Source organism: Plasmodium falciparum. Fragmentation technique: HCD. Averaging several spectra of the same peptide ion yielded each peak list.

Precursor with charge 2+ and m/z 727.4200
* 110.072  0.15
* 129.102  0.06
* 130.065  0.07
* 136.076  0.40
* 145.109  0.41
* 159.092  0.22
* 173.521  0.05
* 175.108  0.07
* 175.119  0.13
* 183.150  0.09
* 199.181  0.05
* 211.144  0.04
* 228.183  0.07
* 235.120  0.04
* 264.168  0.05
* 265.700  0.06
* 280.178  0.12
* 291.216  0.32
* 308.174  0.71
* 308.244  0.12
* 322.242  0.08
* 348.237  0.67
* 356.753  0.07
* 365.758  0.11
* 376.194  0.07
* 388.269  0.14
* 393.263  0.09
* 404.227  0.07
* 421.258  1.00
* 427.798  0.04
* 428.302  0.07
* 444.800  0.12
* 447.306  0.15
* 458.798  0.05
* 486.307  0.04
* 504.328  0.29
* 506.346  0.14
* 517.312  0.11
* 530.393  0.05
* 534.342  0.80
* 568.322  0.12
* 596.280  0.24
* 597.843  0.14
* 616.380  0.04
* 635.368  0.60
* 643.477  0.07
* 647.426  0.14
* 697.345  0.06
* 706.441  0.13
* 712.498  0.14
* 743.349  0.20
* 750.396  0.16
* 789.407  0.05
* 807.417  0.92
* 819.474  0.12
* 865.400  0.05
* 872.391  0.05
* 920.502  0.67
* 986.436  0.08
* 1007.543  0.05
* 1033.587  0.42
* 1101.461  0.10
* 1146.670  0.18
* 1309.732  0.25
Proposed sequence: [iTRAQ4plex]-YIIIGDMGVGK[iTRAQ4plex]
Reliability: near certain, 99%
Alternatives: none
PTMs: an iTRAQ 4-plex tag on the N-terminus and an iTRAQ 4-plex tag on K11; Stretches of unproven order: none
Fragment annotation: imm(Y) = 136.076, tag ion = 145.109, a1 = 280.178, y1 = 291.216, b1 = 308.174, y2 = 348.237, a2 = 393.263, b2 = 421.258, y3 = 447.306, y4 = 504.328, a3 = 506.346, b3 = 534.342, y5 = 635.368, b4 = 647.426, y6 = 750.396, y7-H2O = 789.407, y7 = 807.417, b6 = 819.474, y8 = 920.502, b8 = 1007.543, y9 = 1033.587, y10 = 1146.670